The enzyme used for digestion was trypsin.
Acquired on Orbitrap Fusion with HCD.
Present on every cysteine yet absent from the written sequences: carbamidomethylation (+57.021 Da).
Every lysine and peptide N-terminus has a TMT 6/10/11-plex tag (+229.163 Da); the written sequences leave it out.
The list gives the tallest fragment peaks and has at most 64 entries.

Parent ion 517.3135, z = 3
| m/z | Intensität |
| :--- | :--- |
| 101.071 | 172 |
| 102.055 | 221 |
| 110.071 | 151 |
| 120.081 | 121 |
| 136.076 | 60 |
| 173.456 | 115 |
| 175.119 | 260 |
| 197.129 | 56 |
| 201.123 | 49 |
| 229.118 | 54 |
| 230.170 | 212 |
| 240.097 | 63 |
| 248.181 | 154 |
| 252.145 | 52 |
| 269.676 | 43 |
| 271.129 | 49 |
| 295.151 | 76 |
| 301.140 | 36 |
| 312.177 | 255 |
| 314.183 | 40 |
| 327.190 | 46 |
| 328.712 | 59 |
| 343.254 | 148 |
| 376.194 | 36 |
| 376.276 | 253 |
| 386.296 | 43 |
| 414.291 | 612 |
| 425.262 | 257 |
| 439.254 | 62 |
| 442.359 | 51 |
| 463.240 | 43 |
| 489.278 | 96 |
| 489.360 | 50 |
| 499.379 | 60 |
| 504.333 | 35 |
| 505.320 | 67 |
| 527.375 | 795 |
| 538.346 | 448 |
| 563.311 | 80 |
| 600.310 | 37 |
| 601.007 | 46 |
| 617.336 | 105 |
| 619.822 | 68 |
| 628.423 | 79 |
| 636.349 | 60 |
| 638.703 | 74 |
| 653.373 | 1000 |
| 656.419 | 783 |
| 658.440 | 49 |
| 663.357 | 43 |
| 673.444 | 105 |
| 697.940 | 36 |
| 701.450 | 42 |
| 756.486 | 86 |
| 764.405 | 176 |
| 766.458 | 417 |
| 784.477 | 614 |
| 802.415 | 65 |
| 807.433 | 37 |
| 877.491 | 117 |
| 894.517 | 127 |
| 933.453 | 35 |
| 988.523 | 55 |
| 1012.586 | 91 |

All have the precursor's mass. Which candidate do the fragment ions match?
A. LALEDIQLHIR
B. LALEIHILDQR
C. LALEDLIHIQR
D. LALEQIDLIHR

Answer: D, LALEQIDLIHR. b and y ion matches: 10 for A, 6 for B, 6 for C and 15 for D.

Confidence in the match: high, 99%
Labelled peaks: 175.12 y1, 312.18 y2, 425.26 y3, 538.35 y4, 269.68 y4++, 653.37 y5, 327.19 y5++, 766.46 y6, 894.52 y7, 343.25 b1, 414.29 b2, 527.38 b3, 656.42 b4, 784.48 b5, 1012.59 b7, 295.15 y2-NH3, 636.35 y5-NH3, 877.49 y7-NH3, 386.30 a2, 499.38 a3, 628.42 a4, 756.49 a5, 201.12 internal-ID-CO, 229.12 internal-ID, 101.07 Q immonium, 102.06 E immonium, 110.07 H immonium, 230.17 intact tag